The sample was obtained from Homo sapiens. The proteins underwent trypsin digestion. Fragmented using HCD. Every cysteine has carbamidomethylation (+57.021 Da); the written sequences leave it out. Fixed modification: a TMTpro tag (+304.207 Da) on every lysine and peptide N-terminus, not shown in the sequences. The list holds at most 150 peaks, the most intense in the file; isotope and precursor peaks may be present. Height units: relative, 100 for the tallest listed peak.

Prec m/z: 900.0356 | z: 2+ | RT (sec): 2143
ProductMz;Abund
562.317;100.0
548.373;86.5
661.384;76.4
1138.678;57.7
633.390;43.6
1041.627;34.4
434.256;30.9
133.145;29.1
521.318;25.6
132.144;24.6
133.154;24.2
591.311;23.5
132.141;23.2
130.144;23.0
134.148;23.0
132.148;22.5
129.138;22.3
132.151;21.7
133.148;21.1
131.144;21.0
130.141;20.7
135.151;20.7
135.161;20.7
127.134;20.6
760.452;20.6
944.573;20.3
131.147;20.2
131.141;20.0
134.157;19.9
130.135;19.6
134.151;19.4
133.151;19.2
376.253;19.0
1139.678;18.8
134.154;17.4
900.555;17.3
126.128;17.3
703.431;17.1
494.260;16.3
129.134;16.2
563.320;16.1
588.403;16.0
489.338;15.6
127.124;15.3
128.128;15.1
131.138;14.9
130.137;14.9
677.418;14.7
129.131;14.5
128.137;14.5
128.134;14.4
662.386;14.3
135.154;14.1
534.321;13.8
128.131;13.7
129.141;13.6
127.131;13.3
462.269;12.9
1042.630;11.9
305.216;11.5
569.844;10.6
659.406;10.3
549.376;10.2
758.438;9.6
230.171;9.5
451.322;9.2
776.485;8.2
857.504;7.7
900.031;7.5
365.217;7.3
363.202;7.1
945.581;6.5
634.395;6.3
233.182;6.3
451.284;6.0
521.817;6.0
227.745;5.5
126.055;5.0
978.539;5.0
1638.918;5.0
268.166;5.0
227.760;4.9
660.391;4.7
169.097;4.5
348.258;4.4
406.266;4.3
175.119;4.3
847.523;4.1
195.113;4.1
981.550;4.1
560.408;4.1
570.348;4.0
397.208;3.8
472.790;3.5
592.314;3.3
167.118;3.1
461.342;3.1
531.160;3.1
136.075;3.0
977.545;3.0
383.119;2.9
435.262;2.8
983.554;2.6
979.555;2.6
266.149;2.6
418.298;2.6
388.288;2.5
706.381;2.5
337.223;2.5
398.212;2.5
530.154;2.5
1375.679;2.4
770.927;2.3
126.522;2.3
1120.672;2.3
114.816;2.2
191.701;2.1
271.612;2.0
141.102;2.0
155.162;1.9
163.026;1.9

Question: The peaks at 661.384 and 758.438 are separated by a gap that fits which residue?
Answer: With a residue mass of 97.053, proline (P) matches the gap of 97.054.

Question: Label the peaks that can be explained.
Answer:
* 451.322 = y1 +K
* 548.373 = y2 +P
* 677.418 = y3 +E
* 776.485 = y4 +V
* 847.523 = y5 +A
* 944.573 = y6 +P
* 472.790 = y6(2+)
* 1041.627 = y7 +P
* 521.318 = y7(2+)
* 1138.678 = y8 +P
* 569.844 = y8(2+)
* 434.256 = b1 +E
* 562.317 = b2 +Q
* 661.384 = b3 +V
* 758.438 = b4 +P
* 659.406 = y3-18
* 660.391 = y3-17
* 1120.672 = y8-18
* 406.266 = a1
* 534.321 = a2
* 633.390 = a3
* 900.031 = precursor(2+)
* 141.102 = int. PA-28
* 167.118 = int. PP-28
* 169.097 = int. PA
* 195.113 = int. PP
* 266.149 = int. PPA
* 268.166 = int. PAV
* 363.202 = int. PPPA
* 365.217 = int. PPAV
* 397.208 = int. PAVE
* 462.269 = int. PPPAV
* 494.260 = int. PPAVE
* 591.311 = int. PPPAVE
* 305.216 = cleaved tag
* 126.128 = reporter
* 127.124 = reporter
* 127.131 = reporter
* 127.134 = reporter
* 128.128 = reporter
* 128.131 = reporter
* 128.134 = reporter
* 128.137 = reporter
* 129.131 = reporter
* 129.134 = reporter
* 129.138 = reporter
* 129.141 = reporter
* 130.135 = reporter
* 130.137 = reporter
* 130.141 = reporter
* 130.144 = reporter
* 131.138 = reporter
* 131.141 = reporter
* 131.144 = reporter
* 131.147 = reporter
* 132.141 = reporter
* 132.144 = reporter
* 132.148 = reporter
* 132.151 = reporter
* 133.145 = reporter
* 133.148 = reporter
* 133.151 = reporter
* 133.154 = reporter
* 134.148 = reporter
* 134.151 = reporter
* 134.154 = reporter
* 134.157 = reporter
* 135.151 = reporter
* 135.154 = reporter
* 135.161 = reporter
* 435.262 = b1+i
* 521.817 = y7(2+)+i
* 549.376 = y2+i
* 563.320 = b2+i
* 570.348 = y8(2+)+i
* 592.314 = int. PPPAVE+i
* 634.395 = a3+i
* 662.386 = b3+i
* 945.581 = y6+i
* 1042.630 = y7+i
* 1139.678 = y8+i

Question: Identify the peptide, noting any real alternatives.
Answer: {"EQVPPPAVEPK": "almost certain, 99%"}

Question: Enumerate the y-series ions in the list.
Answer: y1, y2, y3, y4, y5, y6, y7 and y8.

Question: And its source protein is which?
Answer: Transmembrane protein 214 (TMEM214, Q6NUQ4), residues 74 to 84.

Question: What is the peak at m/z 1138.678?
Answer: m/z 1138.678, ion y8, the last 8 residues (PPPAVEPK), charge 1+.

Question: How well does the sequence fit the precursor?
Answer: The calculated m/z is 900.0316, so the error is +4.5 ppm.